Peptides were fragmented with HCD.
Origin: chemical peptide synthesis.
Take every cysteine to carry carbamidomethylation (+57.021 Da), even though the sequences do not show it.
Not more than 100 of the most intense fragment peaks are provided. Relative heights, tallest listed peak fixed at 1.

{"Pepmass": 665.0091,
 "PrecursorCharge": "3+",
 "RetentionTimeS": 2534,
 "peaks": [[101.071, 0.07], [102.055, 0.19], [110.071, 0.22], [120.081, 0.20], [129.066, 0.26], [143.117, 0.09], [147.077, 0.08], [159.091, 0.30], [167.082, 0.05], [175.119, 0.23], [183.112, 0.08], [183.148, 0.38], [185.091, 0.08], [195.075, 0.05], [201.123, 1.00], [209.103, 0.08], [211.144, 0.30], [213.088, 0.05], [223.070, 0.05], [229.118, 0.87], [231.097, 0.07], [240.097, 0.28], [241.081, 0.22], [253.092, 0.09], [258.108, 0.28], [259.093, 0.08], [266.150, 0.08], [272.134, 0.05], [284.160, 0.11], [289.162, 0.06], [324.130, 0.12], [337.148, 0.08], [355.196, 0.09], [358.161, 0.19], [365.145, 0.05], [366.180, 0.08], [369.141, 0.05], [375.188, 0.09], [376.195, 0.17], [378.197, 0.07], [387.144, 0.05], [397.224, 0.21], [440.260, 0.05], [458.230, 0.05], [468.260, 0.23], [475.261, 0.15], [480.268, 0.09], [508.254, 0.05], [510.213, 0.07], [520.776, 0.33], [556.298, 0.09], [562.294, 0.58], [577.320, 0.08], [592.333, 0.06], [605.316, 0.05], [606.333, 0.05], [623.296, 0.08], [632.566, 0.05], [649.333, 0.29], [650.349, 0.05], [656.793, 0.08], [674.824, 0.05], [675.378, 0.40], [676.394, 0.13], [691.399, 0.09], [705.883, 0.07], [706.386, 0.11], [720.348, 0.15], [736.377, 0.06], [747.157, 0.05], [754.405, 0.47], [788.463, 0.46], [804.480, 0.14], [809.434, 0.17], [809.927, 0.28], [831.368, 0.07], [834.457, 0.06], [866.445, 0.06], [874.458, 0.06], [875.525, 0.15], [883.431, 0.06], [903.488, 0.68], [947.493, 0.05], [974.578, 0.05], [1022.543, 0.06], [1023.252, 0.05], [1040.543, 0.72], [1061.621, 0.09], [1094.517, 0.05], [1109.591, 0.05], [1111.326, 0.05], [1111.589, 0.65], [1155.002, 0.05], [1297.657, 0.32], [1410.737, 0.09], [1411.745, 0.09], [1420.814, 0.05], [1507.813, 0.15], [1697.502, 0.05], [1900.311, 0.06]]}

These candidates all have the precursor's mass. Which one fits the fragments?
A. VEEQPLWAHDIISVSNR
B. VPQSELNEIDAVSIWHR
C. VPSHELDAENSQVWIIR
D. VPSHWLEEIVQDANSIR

Best fit: A
b and y ions that find a matching peak: 20 for A, 2 for B, 3 for C and 3 for D.

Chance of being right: 99%
Explained peaks:
imm. Q 101.071
imm. E 102.055
imm. H 110.071
imm. W 159.091
y1+ 175.119
internal PL-CO 183.148
a2+ 201.123
internal AH 209.103
internal PL 211.144
b2+ 229.118
internal EE-CO 231.097
internal EQ-H2O 240.097
internal EE-H2O 241.081
internal HD 253.092
internal EQ 258.108
internal EE 259.093
y2-NH3+ 272.134
y2+ 289.162
internal AHD 324.130
b3+ 358.161
internal HDI 366.180
y3+ 376.195
internal PLW 397.224
y4-NH3+ 458.230
internal PLWA 468.260
y4+ 475.261
internal WAHD 510.213
y9++ 520.776
y10++ 556.298
y5+ 562.294
internal PLWAH 605.316
y11++ 649.333
y6+ 675.378
y12++ 705.883
y12++ 13C 706.386
internal PLWAHD 720.348
y13++ 754.405
y7+ 788.463
y14-H2O++ 809.434
y14-NH3++ 809.927
y8+ 903.488
y9-H2O+ 1022.543
y9+ 1040.543
y10+ 1111.589
y11+ 1297.657
y12+ 1410.737
y12+ 13C 1411.745
y13+ 1507.813